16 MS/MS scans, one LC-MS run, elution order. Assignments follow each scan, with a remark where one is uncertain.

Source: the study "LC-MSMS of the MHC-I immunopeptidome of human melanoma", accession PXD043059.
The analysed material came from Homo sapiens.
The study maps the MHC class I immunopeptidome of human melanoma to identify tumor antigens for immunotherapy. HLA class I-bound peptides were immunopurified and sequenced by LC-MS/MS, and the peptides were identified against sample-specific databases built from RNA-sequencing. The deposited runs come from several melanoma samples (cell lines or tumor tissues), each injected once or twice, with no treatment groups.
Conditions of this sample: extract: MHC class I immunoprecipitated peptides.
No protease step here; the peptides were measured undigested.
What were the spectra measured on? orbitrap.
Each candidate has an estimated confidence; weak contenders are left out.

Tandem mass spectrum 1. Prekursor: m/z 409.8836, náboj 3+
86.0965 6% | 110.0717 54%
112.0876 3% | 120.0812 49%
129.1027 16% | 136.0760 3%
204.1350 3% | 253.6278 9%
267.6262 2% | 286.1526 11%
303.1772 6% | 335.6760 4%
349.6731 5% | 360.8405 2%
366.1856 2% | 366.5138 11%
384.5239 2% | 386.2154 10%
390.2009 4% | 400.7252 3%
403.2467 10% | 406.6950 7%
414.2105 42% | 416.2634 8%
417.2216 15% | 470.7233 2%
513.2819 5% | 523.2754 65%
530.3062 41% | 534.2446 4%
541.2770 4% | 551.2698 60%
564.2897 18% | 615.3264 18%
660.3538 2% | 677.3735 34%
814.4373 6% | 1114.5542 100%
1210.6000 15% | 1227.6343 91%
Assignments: Imm-L/I at 86.10, Imm-H at 110.07, Imm-R-NH3 at 112.09, Imm-F at 120.08, b4-NH3++ at 267.63, b2+ at 286.15, b5++ at 349.67, a3+ at 386.22, b6++ at 406.70, b3+ at 414.21, y3+ at 416.26, b7++ at 470.72, y4-NH3+ at 513.28, a4+ at 523.28, y4+ at 530.31, b4-NH3+ at 534.24, b4+ at 551.27, y5-NH3+ at 660.35, y5+ at 677.37, y6+ at 814.44, precursor+ at 1227.63
Putative peptide: REQHFNQRI [very high, 99%]

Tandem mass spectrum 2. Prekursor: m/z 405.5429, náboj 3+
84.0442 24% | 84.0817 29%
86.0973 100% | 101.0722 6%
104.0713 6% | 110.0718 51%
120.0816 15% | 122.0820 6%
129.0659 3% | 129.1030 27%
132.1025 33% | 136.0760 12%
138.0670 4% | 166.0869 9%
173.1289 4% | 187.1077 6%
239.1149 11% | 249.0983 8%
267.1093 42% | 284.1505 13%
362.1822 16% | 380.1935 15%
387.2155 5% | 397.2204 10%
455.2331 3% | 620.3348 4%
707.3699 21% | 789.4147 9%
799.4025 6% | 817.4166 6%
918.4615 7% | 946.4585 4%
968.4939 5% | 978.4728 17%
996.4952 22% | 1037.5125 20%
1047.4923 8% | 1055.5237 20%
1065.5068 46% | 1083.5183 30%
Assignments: Imm-E-H2O at 84.04, Imm-L/I at 86.10, Imm-Q at 101.07, Imm-H at 110.07, y1+ at 132.10, a2+ at 239.11, b2-H2O+ at 249.10, b2+ at 267.11, b3-H2O+ at 362.18, b3+ at 380.19, b8++ at 455.23, y6+ at 620.33, y7+ at 707.37, y8-H2O+ at 817.42, a9+ at 968.49, b9-H2O+ at 978.47, b9+ at 996.50, a10+ at 1055.52, b10-H2O+ at 1065.51, b10+ at 1083.52
Putative peptide: HEIQSGRTSSI [very high, 99%]

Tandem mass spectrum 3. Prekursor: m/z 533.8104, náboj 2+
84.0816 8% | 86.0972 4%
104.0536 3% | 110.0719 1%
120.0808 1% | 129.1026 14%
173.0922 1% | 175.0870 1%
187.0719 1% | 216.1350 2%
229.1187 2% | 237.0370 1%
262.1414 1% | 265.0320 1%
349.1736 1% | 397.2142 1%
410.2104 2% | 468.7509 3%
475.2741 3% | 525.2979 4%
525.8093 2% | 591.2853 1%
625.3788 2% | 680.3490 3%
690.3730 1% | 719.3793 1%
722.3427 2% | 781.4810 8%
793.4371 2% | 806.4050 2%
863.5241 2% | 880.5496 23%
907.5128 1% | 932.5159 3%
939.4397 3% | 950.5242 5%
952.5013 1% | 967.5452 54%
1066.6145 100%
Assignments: Imm-L/I at 86.10, Imm-H at 110.07, b2+ at 187.07, b8++ at 475.27, precursor-NH3++ at 525.30, y5+ at 625.38, b6+ at 680.35, y6+ at 781.48, b7+ at 793.44, y7-NH3+ at 863.52, y7+ at 880.55, b8-NH3+ at 932.52, precursor+ at 1066.61
Putative peptide: GEVRTHIRV [very high, 99%]

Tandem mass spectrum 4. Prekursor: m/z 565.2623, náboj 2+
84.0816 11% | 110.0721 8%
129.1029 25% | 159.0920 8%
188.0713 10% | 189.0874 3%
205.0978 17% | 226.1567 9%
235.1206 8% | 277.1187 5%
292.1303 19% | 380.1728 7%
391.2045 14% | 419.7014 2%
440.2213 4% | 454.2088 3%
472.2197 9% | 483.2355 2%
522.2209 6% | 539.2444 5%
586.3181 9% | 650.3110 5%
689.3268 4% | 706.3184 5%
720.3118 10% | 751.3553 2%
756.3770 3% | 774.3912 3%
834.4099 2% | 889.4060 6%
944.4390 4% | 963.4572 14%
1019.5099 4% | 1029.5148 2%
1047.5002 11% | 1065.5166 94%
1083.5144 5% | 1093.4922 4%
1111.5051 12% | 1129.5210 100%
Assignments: Imm-K-NH3 at 84.08, Imm-W at 159.09, y1+ at 205.10, y2+ at 292.13, b7++ at 419.70, b8-H2O++ at 454.21, b4+ at 522.22, b5-CH4SO+ at 586.32, b5+ at 650.31, b6+ at 751.36, b7-CH4SO+ at 774.39, precursor+ at 1129.52
Putative peptide: RM[+15.9949]SMKTSSW [low, 50%]; RMSM[+15.9949]KTSSW [low, 40%]

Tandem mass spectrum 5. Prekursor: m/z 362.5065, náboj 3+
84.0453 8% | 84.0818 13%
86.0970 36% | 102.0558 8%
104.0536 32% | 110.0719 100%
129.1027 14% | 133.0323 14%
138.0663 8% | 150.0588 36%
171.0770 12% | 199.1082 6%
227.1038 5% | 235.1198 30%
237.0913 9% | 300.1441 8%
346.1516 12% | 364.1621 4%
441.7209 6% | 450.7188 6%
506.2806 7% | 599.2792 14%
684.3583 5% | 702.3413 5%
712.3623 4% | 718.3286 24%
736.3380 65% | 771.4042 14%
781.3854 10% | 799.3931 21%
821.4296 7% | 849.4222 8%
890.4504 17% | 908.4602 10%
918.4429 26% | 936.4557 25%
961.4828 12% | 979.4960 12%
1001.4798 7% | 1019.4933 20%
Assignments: Imm-E-H2O at 84.05, Imm-L/I at 86.10, Imm-E at 102.06, Imm-M at 104.05, Imm-H at 110.07, y1+ at 150.06, PE-CO internal at 199.11, PE internal at 227.10, b2+ at 235.12, y2+ at 237.09, b3-H2O+ at 346.15, b3+ at 364.16, y4+ at 506.28, PESER internal at 599.28, PESERI internal at 712.36, b6-H2O+ at 718.33, b6+ at 736.34, a7+ at 821.43, b7+ at 849.42, a8+ at 908.46, b8-H2O+ at 918.44, b8+ at 936.46
Putative peptide: HPESERISM [very high, 99%]

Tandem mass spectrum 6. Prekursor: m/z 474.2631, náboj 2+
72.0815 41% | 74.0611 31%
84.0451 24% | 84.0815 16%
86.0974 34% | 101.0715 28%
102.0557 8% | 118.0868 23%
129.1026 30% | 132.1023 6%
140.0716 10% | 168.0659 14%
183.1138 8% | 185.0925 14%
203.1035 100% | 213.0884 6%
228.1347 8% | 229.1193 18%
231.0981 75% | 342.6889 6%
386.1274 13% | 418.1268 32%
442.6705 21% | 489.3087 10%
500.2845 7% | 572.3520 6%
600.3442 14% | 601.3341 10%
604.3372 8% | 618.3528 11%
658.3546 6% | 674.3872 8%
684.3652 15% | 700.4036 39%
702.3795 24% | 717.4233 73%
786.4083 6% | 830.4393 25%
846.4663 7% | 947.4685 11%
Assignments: Imm-V at 72.08, a1+ at 74.06, Imm-E-H2O at 84.05, Imm-L/I at 86.10, Imm-Q at 101.07, Imm-E at 102.06, y1+ at 118.09, a2+ at 203.10, b2-H2O+ at 213.09, y2-H2O+ at 228.13, y2-NH3+ at 229.12, b2+ at 231.10, b6-H2O++ at 342.69, b4+ at 500.28, b5+ at 601.33, y5+ at 604.34, a6+ at 674.39, b6-H2O+ at 684.37, y6-NH3+ at 700.40, b6+ at 702.38, y6+ at 717.42, b7+ at 830.44, y7+ at 846.47
Putative peptide: TELRTTQV [very high, 99%]

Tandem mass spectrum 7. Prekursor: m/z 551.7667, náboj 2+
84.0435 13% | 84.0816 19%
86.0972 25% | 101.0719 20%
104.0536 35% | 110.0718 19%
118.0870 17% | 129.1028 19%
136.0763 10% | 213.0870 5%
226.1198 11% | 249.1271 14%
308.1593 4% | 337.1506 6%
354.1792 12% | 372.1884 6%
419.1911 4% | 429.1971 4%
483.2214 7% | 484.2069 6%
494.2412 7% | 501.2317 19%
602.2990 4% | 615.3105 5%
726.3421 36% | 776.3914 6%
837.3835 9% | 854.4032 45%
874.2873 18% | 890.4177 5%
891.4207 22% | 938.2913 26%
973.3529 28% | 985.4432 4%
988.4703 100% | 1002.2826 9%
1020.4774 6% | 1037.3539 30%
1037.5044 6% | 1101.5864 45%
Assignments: Imm-E-H2O at 84.04, Imm-K-NH3 at 84.08, Imm-Q at 101.07, Imm-M at 104.05, y1+ at 118.09, y2+ at 249.13, b3-H2O+ at 354.18, b3+ at 372.19, b7-NH3++ at 419.19, b4-H2O+ at 483.22, b4-NH3+ at 484.21, b4+ at 501.23, y5+ at 602.30, b6+ at 726.34, b7-NH3+ at 837.38, b7+ at 854.40, b8+ at 985.44
Putative peptide: KENEPQQMV [very high, 99%]

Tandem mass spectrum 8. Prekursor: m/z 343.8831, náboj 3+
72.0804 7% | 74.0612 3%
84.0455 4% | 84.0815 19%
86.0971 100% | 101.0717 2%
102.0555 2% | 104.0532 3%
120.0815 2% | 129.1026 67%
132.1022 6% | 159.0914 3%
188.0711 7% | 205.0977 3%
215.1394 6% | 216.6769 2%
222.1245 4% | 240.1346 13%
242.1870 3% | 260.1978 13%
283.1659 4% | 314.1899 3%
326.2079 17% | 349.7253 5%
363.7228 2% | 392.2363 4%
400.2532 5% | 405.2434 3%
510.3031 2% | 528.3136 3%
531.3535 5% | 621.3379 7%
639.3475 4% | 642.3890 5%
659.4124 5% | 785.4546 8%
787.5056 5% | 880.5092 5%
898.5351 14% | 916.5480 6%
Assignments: Imm-T at 74.06, Imm-E-H2O at 84.05, Imm-K-NH3 at 84.08, Imm-L/I at 86.10, Imm-Q at 101.07, Imm-E at 102.06, y1+ at 132.10, a2+ at 215.14, y2-H2O+ at 242.19, y2+ at 260.20, GTIK internal at 400.25, y5+ at 531.35, b6-H2O+ at 639.35, y6-NH3+ at 642.39, y6+ at 659.41, y7+ at 787.51, b8+ at 898.54, y8+ at 916.55
Putative peptide: LEKQGTIKI [very high, 99%]

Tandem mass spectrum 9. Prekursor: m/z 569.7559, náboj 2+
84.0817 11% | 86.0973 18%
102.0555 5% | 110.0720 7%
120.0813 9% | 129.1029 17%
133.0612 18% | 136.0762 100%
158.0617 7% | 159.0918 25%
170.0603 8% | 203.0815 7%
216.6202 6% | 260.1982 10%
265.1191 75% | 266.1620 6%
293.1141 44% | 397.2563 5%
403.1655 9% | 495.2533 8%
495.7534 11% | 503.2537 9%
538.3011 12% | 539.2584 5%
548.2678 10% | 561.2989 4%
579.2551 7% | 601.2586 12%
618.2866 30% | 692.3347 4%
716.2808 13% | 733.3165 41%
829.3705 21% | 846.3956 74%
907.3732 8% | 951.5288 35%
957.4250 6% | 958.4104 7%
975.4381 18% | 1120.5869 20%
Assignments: Imm-L/I at 86.10, Imm-E at 102.06, y1+ at 133.06, Imm-Y at 136.08, a2+ at 265.12, b2+ at 293.11, y4+ at 503.25, y5-NH3+ at 601.26, y5+ at 618.29, y6-NH3+ at 716.28, y6+ at 733.32, y7-NH3+ at 829.37, y7+ at 846.40, b7+ at 907.37, y8-H2O+ at 957.43, y8-NH3+ at 958.41, y8+ at 975.44
Putative peptide: YEIDDRDVN [very high, 99%]

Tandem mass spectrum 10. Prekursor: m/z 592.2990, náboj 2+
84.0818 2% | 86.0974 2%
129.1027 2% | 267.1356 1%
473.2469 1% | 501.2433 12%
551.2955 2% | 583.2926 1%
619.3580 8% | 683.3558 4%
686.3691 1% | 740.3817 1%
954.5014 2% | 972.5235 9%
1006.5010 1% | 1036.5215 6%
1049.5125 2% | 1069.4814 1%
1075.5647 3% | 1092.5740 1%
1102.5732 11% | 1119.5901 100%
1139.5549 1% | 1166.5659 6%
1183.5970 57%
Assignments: Imm-L/I at 86.10, y2+ at 267.14, a4+ at 473.25, b4+ at 501.24, precursor-H2O++ at 583.29, y5-CH4SO+ at 619.36, y5+ at 683.36, b6-CH4SO+ at 740.38
Putative peptide: RTQDM[+15.9949]RLTF [high, 90%]

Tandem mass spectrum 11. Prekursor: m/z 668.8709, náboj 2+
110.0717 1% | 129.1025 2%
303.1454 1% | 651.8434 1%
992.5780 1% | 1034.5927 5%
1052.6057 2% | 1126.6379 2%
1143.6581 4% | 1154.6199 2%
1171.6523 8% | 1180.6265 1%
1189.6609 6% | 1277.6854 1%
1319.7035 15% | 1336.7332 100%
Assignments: Imm-H at 110.07, y2+ at 303.15, b8+ at 1034.59, a9+ at 1143.66, b9-NH3+ at 1154.62, b9+ at 1171.65, y9+ at 1180.63, precursor+ at 1336.73
Putative peptide: RLFGEKFRHF [high, 90%]

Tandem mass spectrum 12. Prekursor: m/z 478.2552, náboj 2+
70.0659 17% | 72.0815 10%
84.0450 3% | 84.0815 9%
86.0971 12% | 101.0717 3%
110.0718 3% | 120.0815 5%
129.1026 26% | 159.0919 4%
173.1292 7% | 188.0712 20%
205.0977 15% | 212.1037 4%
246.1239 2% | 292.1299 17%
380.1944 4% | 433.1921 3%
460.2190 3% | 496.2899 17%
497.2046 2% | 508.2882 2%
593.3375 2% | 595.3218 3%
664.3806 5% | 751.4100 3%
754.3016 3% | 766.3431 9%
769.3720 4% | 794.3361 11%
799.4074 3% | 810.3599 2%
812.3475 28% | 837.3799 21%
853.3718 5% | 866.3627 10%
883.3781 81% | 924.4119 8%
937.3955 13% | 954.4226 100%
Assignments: Imm-P at 70.07, Imm-V at 72.08, Imm-K-NH3 at 84.08, a2+ at 129.10, Imm-W at 159.09, y1+ at 205.10, y2+ at 292.13, PNPA internal at 380.19, y4+ at 460.22, b5+ at 496.29, b6+ at 593.34, b7+ at 664.38, b8+ at 751.41, y7+ at 799.41
Putative peptide: GVKPNPASW [very high, 99%]

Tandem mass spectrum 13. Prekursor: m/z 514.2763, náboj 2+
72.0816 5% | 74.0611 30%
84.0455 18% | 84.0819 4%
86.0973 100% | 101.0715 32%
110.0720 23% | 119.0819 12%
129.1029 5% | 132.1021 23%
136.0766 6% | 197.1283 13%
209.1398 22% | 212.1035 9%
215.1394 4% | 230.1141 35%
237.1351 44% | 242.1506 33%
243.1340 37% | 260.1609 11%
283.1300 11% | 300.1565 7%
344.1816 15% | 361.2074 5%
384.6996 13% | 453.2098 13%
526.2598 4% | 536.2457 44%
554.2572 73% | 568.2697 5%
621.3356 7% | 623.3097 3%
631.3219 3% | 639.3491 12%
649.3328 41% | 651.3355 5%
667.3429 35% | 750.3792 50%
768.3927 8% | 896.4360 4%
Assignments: Imm-V at 72.08, Imm-T at 74.06, Imm-E-H2O at 84.05, Imm-L/I at 86.10, Imm-Q at 101.07, Imm-H at 110.07, y1+ at 132.10, TI-H2O internal at 197.13, a2+ at 209.14, TQ-H2O internal at 212.10, TI internal at 215.14, TQ internal at 230.11, b2+ at 237.14, y2-H2O+ at 242.15, y2-NH3+ at 243.13, y2+ at 260.16, y3-NH3+ at 344.18, y3+ at 361.21, b7++ at 384.70, b4+ at 453.21, a5+ at 526.26, b5-H2O+ at 536.25, b5+ at 554.26, a6+ at 639.35, b6-H2O+ at 649.33, b6+ at 667.34, b7-H2O+ at 750.38, b7+ at 768.39
Putative peptide: HVSETITQL [very high, 99%]

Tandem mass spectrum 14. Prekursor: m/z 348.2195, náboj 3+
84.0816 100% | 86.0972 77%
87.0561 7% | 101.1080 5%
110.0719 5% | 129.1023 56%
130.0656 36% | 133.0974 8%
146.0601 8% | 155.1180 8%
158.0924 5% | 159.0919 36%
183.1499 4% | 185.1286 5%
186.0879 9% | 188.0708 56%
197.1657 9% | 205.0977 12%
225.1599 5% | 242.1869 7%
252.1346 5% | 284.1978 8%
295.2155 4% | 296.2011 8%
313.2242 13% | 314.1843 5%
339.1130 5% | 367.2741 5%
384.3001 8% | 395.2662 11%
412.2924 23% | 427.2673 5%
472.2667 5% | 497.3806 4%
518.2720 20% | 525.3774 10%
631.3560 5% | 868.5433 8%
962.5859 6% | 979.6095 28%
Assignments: Imm-K-NH3 at 84.08, Imm-L/I at 86.10, Imm-N at 87.06, a1+ at 101.11, Imm-W at 159.09, y1+ at 205.10, b2-NH3+ at 225.16, b2+ at 242.19, LAV internal at 284.20, b3-H2O+ at 295.22, b3-NH3+ at 296.20, b3+ at 313.22, KNA internal at 314.18, a4+ at 384.30, b4-NH3+ at 395.27, b4+ at 412.29, IKNA internal at 427.27, a5+ at 497.38, y4+ at 518.27, b5+ at 525.38, y5+ at 631.36
Putative peptide: KLAVIKNAW [very high, 99%]

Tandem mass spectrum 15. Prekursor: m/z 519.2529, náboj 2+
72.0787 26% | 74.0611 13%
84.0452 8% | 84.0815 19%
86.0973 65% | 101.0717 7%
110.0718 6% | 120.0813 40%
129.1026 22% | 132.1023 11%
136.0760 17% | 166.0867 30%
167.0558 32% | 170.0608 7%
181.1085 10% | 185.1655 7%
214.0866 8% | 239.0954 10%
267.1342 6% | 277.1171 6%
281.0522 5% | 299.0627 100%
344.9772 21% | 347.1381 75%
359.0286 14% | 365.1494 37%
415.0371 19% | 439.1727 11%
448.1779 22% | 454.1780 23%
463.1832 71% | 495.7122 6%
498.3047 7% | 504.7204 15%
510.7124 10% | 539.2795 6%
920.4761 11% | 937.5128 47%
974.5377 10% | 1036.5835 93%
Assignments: Imm-T at 74.06, Imm-K-NH3 at 84.08, Imm-F at 120.08, Imm-Y at 136.08, y1+ at 166.09, y2+ at 267.13
Putative peptide: KAFSYSSTF [high, 90%]

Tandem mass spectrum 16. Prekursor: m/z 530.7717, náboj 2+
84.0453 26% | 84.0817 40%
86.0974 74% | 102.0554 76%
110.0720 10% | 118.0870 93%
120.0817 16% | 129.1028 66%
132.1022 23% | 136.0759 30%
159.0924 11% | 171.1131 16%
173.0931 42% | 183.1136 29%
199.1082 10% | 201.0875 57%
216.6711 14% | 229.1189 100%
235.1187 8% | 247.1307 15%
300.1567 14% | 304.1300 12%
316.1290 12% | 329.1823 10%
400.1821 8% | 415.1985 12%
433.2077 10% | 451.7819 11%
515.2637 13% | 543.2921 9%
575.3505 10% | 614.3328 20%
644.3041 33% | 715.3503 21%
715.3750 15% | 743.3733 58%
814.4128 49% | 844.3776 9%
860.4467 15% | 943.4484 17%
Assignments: Imm-E-H2O at 84.05, Imm-K-NH3 at 84.08, Imm-E at 102.06, y1+ at 118.09, Imm-W at 159.09, VA internal at 171.11, a2+ at 173.09, b2+ at 201.09, y2-H2O+ at 229.12, y2+ at 247.13, y3-H2O+ at 300.16, WE internal at 316.13, b3+ at 329.18, WEV internal at 415.20, b4+ at 515.26, KWEV internal at 543.29, b5+ at 644.30, a6+ at 715.38, b6+ at 743.37, b7+ at 814.41, y7+ at 860.45, b8+ at 943.45
Putative peptide: AEKWEVAEV [very high, 99%]